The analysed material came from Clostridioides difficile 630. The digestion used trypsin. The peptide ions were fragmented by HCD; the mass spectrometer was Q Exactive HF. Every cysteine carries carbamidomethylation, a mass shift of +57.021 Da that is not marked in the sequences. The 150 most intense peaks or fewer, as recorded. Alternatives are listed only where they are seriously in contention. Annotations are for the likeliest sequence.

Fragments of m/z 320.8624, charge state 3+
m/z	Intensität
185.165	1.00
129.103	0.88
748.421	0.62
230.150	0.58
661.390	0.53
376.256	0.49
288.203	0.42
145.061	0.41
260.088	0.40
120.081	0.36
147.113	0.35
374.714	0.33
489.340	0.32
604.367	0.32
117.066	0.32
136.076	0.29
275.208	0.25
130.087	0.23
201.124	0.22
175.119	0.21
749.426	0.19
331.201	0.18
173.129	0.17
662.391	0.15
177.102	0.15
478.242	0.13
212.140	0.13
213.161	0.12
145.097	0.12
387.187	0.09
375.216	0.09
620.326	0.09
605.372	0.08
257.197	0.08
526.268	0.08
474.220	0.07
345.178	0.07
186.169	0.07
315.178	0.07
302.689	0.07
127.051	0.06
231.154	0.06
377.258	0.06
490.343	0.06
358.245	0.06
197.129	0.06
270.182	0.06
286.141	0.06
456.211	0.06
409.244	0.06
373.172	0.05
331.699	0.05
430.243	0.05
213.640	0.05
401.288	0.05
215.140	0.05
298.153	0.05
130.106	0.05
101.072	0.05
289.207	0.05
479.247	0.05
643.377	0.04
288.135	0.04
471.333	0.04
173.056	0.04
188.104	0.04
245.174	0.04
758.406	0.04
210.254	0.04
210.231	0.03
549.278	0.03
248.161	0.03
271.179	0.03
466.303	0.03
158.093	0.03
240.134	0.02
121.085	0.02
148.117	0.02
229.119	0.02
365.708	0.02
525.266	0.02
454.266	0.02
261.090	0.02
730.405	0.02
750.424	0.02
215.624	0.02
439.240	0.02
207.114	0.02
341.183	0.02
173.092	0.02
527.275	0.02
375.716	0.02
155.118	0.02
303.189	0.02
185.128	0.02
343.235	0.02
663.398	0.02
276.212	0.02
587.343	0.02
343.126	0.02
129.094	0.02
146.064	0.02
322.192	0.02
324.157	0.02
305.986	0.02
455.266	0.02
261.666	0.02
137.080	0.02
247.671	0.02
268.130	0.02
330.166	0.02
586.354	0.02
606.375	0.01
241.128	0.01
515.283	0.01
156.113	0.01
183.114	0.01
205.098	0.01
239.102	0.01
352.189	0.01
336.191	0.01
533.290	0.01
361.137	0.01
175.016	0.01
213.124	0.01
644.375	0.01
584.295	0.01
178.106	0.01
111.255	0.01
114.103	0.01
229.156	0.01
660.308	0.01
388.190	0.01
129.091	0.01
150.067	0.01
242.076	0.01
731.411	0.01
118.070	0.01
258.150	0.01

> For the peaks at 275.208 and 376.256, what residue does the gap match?
The gap equals 101.048 and corresponds to threonine (T), which has a residue mass of 101.048.

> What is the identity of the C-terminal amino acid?
Lysine (K)

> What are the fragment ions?
SG-CO internal at 117.066; SG-CO internal M+1 at 118.070; SG-H2O internal at 127.051; y1-H2O at 129.103; y1-NH3 at 130.087; y1-H2O M+1 at 130.106; SG internal at 145.061; SG internal M+1 at 146.064; y1 at 147.113; y1 M+1 at 148.117; GD internal at 173.056; IS-CO internal at 173.129; IS-H2O internal at 183.114; a2 at 185.165; a2 M+1 at 186.169; IT-H2O internal at 197.129; IS internal at 201.124; TK-H2O internal at 212.140; b2 at 213.161; IT internal at 215.140; DI internal at 229.119; TK internal at 230.150; TK internal M+1 at 231.154; SGD-H2O internal at 242.076; y4²⁺ at 245.174; y2-H2O at 257.197; SGD internal at 260.088; SGD internal M+1 at 261.090; y2 at 275.208; y2 M+1 at 276.212; GDI internal at 286.141; y5²⁺ at 302.689; y5²⁺ M+1 at 303.189; DIT internal at 330.166; y6²⁺ at 331.201; y6²⁺ M+1 at 331.699; ITK internal at 343.235; y3-H2O at 358.245; y7-H2O²⁺ at 365.708; ISGD internal at 373.172; y7²⁺ at 374.714; y7²⁺ M+1 at 375.216; y7²⁺ M+2 at 375.716; y3 at 376.256; y3 M+1 at 377.258; GDIT internal at 387.187; GDIT internal M+1 at 388.190; y4-H2O at 471.333; y4 at 489.340; y4 M+1 at 490.343; y5-H2O at 586.354; y5-NH3 at 587.343; y5 at 604.367; y5 M+1 at 605.372; y5 M+2 at 606.375; y6-H2O at 643.377; y6-H2O M+1 at 644.375; y6 at 661.390; y6 M+1 at 662.391; y6 M+2 at 663.398; y7-H2O at 730.405; y7-H2O M+1 at 731.411; y7 at 748.421; y7 M+1 at 749.426; y7 M+2 at 750.424

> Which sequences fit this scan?
VISGDITKK
Certainty: almost certain

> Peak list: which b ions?
b2.